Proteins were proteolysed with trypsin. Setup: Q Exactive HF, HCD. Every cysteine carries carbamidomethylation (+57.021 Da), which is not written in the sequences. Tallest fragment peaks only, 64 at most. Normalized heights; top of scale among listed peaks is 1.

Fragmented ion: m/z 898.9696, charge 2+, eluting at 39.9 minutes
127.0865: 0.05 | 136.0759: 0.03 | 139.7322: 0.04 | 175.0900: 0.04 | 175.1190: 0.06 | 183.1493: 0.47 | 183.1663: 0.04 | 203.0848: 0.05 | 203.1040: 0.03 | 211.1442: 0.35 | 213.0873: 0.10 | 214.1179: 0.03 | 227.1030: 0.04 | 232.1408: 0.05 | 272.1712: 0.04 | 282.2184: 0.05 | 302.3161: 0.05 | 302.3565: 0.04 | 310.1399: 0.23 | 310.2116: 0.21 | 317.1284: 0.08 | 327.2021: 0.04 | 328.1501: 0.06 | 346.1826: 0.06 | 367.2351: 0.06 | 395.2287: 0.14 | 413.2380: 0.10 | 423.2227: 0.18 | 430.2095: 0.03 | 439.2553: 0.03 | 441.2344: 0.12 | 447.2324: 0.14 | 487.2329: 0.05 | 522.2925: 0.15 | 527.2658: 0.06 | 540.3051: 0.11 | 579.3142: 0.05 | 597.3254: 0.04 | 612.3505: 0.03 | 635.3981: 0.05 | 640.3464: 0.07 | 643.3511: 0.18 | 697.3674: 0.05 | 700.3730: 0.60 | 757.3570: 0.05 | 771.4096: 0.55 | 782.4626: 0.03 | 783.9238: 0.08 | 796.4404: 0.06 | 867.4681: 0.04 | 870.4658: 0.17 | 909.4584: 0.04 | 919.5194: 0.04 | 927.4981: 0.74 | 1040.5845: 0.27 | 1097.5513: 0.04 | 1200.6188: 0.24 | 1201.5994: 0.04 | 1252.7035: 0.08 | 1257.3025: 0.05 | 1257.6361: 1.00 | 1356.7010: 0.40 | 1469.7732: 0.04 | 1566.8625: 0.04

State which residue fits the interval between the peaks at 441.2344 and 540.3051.
A gap of 99.0707 fits valine (V), residue mass 99.0684.

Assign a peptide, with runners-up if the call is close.
ETPIVGCLGVAGPVTNGR
Posterior probability: 99%

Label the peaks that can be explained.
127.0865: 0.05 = ? | 136.0759: 0.03 = ? | 139.7322: 0.04 = ? | 175.0900: 0.04 = ? | 175.1190: 0.06 = y1 | 183.1493: 0.47 = PI-CO internal | 183.1663: 0.04 = ? | 203.0848: 0.05 = ? | 203.1040: 0.03 = a2 | 211.1442: 0.35 = PI internal | 213.0873: 0.10 = b2-H2O | 214.1179: 0.03 = ? | 227.1030: 0.04 = ? | 232.1408: 0.05 = y2 | 272.1712: 0.04 = ? | 282.2184: 0.05 = ? | 302.3161: 0.05 = ? | 302.3565: 0.04 = ? | 310.1399: 0.23 = b3-H2O | 310.2116: 0.21 = PIV internal | 317.1284: 0.08 = VGC internal | 327.2021: 0.04 = ? | 328.1501: 0.06 = b3 | 346.1826: 0.06 = y3 | 367.2351: 0.06 = PIVG internal | 395.2287: 0.14 = ? | 413.2380: 0.10 = a4 | 423.2227: 0.18 = b4-H2O | 430.2095: 0.03 = y4-NH3 | 439.2553: 0.03 = ? | 441.2344: 0.12 = b4 | 447.2324: 0.14 = y4 | 487.2329: 0.05 = ? | 522.2925: 0.15 = b5-H2O | 527.2658: 0.06 = PIVGC internal | 540.3051: 0.11 = b5 | 579.3142: 0.05 = b6-H2O | 597.3254: 0.04 = b6 | 612.3505: 0.03 = ? | 635.3981: 0.05 = ? | 640.3464: 0.07 = PIVGCL internal | 643.3511: 0.18 = y6 | 697.3674: 0.05 = ? | 700.3730: 0.60 = y7 | 757.3570: 0.05 = b7 | 771.4096: 0.55 = y8 | 782.4626: 0.03 = ? | 783.9238: 0.08 = y16++ | 796.4404: 0.06 = ? | 867.4681: 0.04 = ? | 870.4658: 0.17 = ? | 909.4584: 0.04 = b9-H2O | 919.5194: 0.04 = ? | 927.4981: 0.74 = y10 | 1040.5845: 0.27 = y11 | 1097.5513: 0.04 = b11 | 1200.6188: 0.24 = y12 | 1201.5994: 0.04 = ? | 1252.7035: 0.08 = ? | 1257.3025: 0.05 = ? | 1257.6361: 1.00 = y13 | 1356.7010: 0.40 = y14 | 1469.7732: 0.04 = y15 | 1566.8625: 0.04 = y16

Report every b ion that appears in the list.
b3, b4, b5, b6, b7 and b11.

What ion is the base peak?
m/z 1257.6361 is assigned as y13, that is, the last 13 residues (GCLGVAGPVTNGR), charge 1+.

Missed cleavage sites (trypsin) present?
None present.